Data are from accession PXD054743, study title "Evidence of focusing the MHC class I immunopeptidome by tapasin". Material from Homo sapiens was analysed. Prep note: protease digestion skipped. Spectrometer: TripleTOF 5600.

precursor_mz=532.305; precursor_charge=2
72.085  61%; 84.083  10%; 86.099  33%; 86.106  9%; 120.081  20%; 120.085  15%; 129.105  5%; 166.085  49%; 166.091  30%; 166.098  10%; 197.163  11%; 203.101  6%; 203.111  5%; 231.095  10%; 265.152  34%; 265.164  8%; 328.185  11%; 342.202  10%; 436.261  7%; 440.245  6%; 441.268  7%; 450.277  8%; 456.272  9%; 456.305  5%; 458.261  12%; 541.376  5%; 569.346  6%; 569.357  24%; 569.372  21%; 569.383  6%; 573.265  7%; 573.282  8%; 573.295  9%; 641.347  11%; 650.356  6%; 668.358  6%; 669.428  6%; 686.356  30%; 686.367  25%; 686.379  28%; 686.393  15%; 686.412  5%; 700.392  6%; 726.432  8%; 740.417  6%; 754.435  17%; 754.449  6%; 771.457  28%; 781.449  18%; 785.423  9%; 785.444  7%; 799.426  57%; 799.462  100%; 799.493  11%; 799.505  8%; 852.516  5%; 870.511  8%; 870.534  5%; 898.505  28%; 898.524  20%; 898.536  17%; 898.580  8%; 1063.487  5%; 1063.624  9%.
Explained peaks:
- 799.462: b7
- 166.085: y1
- 265.152: y2
- 771.457: a7
- 686.367: b6
- 898.524: b8
- 120.081: Imm-F
- 781.449: b7-H2O
- 458.261: b4
- 328.185: int VDL
- 342.202: int DLL
- 231.095: b2
- 84.083: Imm-K-NH3
- 456.272: int KVDL
- 573.282: b5
- 441.268: int VDLL
- 440.245: b4-H2O
- 668.358: b6-H2O
- 203.101: a2
- 870.534: a8
Interpretation: TEKVDLLVF [99%]
Elemental formula: C50H82N10O15
Calculated mass: 1062.5961 Da
Intensity explained: 40%
Order taken from the database: T1-E2, K3-V4